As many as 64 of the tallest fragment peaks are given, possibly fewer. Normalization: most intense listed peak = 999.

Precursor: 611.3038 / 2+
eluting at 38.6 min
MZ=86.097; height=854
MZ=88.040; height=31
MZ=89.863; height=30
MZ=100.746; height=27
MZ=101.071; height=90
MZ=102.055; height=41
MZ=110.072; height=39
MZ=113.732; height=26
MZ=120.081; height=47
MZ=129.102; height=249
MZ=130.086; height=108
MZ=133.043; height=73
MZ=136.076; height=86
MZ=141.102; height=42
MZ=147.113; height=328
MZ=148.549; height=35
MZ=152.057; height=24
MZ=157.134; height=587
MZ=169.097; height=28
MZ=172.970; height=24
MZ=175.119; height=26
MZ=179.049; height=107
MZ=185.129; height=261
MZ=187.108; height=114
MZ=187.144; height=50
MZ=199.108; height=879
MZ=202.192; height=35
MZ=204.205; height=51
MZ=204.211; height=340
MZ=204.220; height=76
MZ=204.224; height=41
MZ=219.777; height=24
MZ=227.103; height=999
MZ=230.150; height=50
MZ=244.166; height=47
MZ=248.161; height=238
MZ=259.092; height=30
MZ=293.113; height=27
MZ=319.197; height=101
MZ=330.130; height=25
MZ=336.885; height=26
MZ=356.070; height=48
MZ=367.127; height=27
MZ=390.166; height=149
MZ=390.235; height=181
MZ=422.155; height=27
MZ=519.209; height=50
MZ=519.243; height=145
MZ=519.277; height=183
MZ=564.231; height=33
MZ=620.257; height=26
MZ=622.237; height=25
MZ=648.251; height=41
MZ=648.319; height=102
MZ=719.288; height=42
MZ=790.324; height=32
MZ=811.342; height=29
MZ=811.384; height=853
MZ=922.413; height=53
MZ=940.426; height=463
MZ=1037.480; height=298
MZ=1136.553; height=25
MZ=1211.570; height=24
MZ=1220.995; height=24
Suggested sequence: LAPEYEEAATK
Est. probability: 99%
Mods: none; Chemical formula: C54H84N12O20; Calculated monoisotopic mass: 1220.5925 Da; Error: +0.5 ppm
Annotation:
- 86.097: imm. L/I
- 102.055: imm. E
- 129.102: y1-H2O
- 130.086: y1-NH3
- 136.076: imm. Y
- 141.102: internal-AP-CO
- 147.113: y1
- 157.134: a2
- 169.097: internal-AP
- 185.129: b2
- 199.108: internal-PE-CO
- 227.103: internal-PE
- 230.150: y2-H2O
- 248.161: y2
- 259.092: internal-EE
- 293.113: internal-EY
- 319.197: y3
- 330.130: internal-EEA
- 390.166: internal-PEY
- 390.235: y4
- 422.155: internal-EYE
- 519.209: internal-PEYE
- 519.243: y9²⁺
- 519.277: y5
- 648.251: internal-PEYEE
- 648.319: y6
- 719.288: internal-PEYEEA
- 811.384: y7
- 922.413: y8-H2O
- 940.426: y8
- 1037.480: y9

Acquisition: Proteins were cut into peptides with trypsin. Instrument: Q Exactive.